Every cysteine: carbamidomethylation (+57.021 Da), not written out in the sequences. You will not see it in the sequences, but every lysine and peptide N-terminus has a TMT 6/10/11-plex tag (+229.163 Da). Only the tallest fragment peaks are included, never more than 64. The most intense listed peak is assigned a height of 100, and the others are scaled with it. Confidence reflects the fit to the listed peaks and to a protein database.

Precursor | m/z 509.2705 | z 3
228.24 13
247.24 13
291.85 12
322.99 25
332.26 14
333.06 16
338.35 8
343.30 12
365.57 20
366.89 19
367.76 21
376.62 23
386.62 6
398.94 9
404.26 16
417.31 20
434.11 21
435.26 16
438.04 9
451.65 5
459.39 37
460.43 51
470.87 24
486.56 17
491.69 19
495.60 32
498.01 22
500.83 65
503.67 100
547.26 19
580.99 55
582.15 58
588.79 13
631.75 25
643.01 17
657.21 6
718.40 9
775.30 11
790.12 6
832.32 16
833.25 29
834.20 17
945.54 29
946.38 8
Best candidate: LS(+79.97)PPAGLFTSAR
P(correct): 99%
Runners-up: none in contention
Monoisotopic mass: 1524.7904 Da
Precursor mass error: -0.5 ppm
Protein match: Signal transducer and activator of transcription 5A (STAT5A, P42229)
Assignments: 333.06 = y3, 343.30 = b1, 367.76 = b6-H3PO4++ or y7-NH3++, 376.62 = y7++, 434.11 = y4, 460.43 = y9++, 498.01 = b8-H3PO4++, 580.99 = y5, 631.75 = b10-H2O++, 775.30 = b5, 832.32 = b6, 945.54 = b7, 946.38 = b7 M+1

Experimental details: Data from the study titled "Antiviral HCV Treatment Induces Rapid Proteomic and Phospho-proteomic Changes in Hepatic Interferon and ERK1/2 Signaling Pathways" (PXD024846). Derived from Homo sapiens. Conditions of this sample: material: liver biopsy; clinical group: chronic hepatitis C virus infection; treatment: before and after direct-acting antiviral therapy mixed in TMT plex. Data were collected on Orbitrap Fusion. MS2 resolution: low (0.5 m/z tolerance).